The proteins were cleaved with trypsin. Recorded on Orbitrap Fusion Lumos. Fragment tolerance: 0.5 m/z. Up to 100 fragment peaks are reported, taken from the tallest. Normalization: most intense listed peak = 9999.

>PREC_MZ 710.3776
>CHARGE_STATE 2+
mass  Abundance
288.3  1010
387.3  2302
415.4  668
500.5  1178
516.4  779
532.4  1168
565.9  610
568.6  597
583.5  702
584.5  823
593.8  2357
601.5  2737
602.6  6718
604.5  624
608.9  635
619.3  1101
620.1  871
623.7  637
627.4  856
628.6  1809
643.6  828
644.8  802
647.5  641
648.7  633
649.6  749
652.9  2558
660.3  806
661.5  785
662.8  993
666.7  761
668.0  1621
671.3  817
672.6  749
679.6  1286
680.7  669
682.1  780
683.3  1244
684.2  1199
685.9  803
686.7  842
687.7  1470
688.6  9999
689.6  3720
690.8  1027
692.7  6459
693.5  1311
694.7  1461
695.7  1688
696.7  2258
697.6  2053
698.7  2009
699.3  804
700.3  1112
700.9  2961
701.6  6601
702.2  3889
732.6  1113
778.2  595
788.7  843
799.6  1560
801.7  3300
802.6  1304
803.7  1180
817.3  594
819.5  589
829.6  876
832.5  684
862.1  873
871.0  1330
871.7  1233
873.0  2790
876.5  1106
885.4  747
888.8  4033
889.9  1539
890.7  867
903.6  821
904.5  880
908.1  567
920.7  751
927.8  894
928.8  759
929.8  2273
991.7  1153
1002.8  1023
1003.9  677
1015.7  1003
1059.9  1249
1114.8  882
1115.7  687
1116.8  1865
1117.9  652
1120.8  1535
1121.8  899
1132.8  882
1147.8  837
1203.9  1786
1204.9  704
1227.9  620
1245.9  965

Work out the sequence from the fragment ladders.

Precursor at m/z 710.3776 and 2+, hence neutral mass 1418.741 Da.

From the C-terminus, the y series, with water plus one proton (19.018) as its origin:
y2 288.3: +269.3 = possibly L/I + R
y3 387.3: +99.0 = V
y4 500.5: +113.2 = L/I
y5 601.5: +101.0 = T
y6 688.6: +87.1 = S
y7 801.7: +113.1 = L/I
y8 888.8: +87.1 = S
y9 1002.8: +114.0 = N
y10 1059.9: +57.1 = G
y11 1116.8: +56.9 = G
y12 1203.9: +87.1 = S
Delta mass, final y ion to intact peptide (MH+): 215.8 = possibly C + L/I, or D + T, or E + S

b ladder, read from the N-terminal end, beginning with a proton (1.007):
b? 532.4: +531.4 = a gap that this step does not resolve
b? 619.3: +86.9 = S
b? 732.6: +113.3 = L/I
b? 819.5: +86.9 = S
b? 920.7: +101.2 = T
b? 1132.8: +212.1 = possibly D + P, or L/I + V
b? 1245.9: +113.1 = L/I
Remaining mass between the last b ion and MH+ - H2O: 155.8 = R

Combined: [215.8 Da]SGGNSLSTLVLR. These steps give only the mass of each gap. Each L may be isoleucine.

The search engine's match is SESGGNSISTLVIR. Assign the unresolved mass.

215.8 Da is SE, whose residues add up to 216.075.
Peptide mass: 1418.737 Da (calculated).

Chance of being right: 99%
Fragment ions: 288.3 = y(2), 387.3 = y(3), 500.5 = y(4), 532.4 = b(6), 583.5 = y(5)-18, 584.5 = y(5)-17, 601.5 = y(5), 602.6 = y(12)^2, 619.3 = b(7), 688.6 = y(6), 689.6 = y(6) 13C, 701.6 = prec-18^2, 732.6 = b(8), 801.7 = y(7), 802.6 = y(7) 13C, 819.5 = b(9), 871.7 = y(8)-17, 888.8 = y(8), 889.9 = y(8) 13C, 903.6 = b(10)-17, 920.7 = b(10), 1002.8 = y(9), 1003.9 = y(9) 13C, 1015.7 = b(11)-18, 1059.9 = y(10), 1114.8 = b(12)-18, 1116.8 = y(11), 1117.9 = y(11) 13C, 1132.8 = b(12), 1203.9 = y(12), 1204.9 = y(12) 13C, 1227.9 = b(13)-18, 1245.9 = b(13)